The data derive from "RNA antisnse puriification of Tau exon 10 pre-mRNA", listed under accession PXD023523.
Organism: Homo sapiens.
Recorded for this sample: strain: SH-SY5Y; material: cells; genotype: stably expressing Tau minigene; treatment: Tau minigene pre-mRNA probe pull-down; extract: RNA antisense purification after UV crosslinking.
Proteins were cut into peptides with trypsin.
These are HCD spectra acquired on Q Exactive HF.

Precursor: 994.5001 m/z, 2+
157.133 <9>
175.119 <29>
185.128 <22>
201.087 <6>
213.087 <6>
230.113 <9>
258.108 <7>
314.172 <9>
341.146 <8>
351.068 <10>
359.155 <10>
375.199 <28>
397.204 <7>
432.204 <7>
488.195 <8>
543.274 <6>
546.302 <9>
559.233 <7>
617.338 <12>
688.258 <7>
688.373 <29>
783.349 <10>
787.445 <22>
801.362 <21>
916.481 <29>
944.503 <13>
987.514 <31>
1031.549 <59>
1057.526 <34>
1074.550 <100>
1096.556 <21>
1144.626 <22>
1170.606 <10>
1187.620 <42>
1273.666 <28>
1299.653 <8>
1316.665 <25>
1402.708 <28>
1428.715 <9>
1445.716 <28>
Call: LAETQEEISAEVAAK(+43.01)AER
Confidence: 0.90
Close rivals: n/a
Modified residues: carbamylation on K15
Formula: C82H138N24O33
Theoretical neutral mass: 1986.9858 Da
Bonds covered: 14 of 17
From protein: Putative RNA-binding protein Luc7-like 2 (LUC7L2, Q9Y383)
Residues: 108-125
Organism: Homo sapiens
Assigned peaks:
  1074.550 y10
  1187.620 y11
  1057.526 y10-NH3
  987.514 y9
  688.373 y6
  175.119 y1
  916.481 y8
  375.199 y3
  1445.716 y13
  1316.665 y12
  185.128 b2
  787.445 y7
  801.362 b7
  617.338 y5
  1170.606 y11-NH3
  359.155 int. ETQ
  783.349 b7-H2O
  157.133 a2
  314.172 b3
  546.302 y4
  230.113 int. TQ
  1428.715 y13-NH3
  1299.653 y12-NH3
  341.146 int. ETQ-H2O
  488.195 int. ETQE
  397.204 b4-H2O
  258.108 int. QE
  543.274 b5
  201.087 int. AE